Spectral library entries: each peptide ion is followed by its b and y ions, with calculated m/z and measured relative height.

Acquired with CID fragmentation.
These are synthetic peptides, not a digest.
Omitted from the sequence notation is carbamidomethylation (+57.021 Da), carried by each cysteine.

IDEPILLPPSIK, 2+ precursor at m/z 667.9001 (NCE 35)
541.3344=999[y5] 794.4658=605[b7] 654.4185=244[y6]
977.6394=230[y9] 489.3233=226[y9++] 767.5026=145[y7]
681.3818=139[b6] 553.8446=82[y10++] 568.2977=74[b5]
358.1609=59[b3] 229.1183=31[b2] 880.5866=28[y8]
455.2137=22[b4] 1106.6820=20[y10] 1188.6875=12[b11]
444.2816=12[y4] 891.5186=8[b8] 1221.7089=7[y11]
347.2289=5[y3] 1075.6034=4[b10] 440.7969=3[y8++]
611.3581=3[y11++] 988.5714=2[b9] 260.1969=2[y2]
327.7129=1[y6++] 384.2549=1[y7++]

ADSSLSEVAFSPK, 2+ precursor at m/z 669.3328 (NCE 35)
864.4462=999[y8] 331.1976=953[y3] 1007.4680=818[b10]
549.3031=385[y5] 478.2660=323[y4] 474.2195=256[b5]
777.4141=252[y7] 648.3715=243[y6] 1094.5000=214[b11]
860.3996=210[b9] 977.5302=201[y9] 789.3625=155[b8]
244.1656=144[y2] 576.3008=109[y11++] 561.2515=95[b6]
1151.5942=86[y11] 1064.5623=72[y10] 690.2941=55[b7]
274.1034=29[b3] 361.1354=19[b4] 633.8143=15[y12++]
532.7848=13[y10++] 489.2687=8[y9++] 1191.5529=6[b12]
1266.6212=1[y12]

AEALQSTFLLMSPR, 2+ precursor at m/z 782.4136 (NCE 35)
359.2037=999[y3] 1205.6234=887[b11] 1051.5604=589[y9]
490.2442=518[y4] 603.3283=494[y5] 1074.5830=388[b10]
1292.6555=366[b12] 1292.7031=366[y11] 1179.6190=362[y10]
863.4808=336[y7] 964.5284=322[y8] 716.4124=309[y6]
272.1241=259[b3] 272.1717=259[y2] 961.4989=252[b9]
848.4149=123[b8] 646.8552=116[y11++] 590.3132=116[y10++]
513.2667=107[b5] 701.3464=102[b7] 385.2082=99[b4]
682.3738=96[y12++] 600.2988=76[b6] 1363.7402=25[y12]
1389.7083=19[b13] 432.2440=13[y7++]

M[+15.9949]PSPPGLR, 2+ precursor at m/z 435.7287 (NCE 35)
539.3300=999[y5] 245.0954=585[b2] 626.3621=558[y6]
332.1275=336[b3] 442.2773=201[y4] 345.2245=172[y3]
313.6847=159[y6++] 175.1190=143[y1] 723.4148=136[y7]
270.1686=95[y5++] 362.2110=92[y7++] 288.2030=39[y2]
696.3385=37[b7] 583.2545=34[b6] 429.1802=16[b4]
526.2330=8[b5] 221.6423=5[y4++]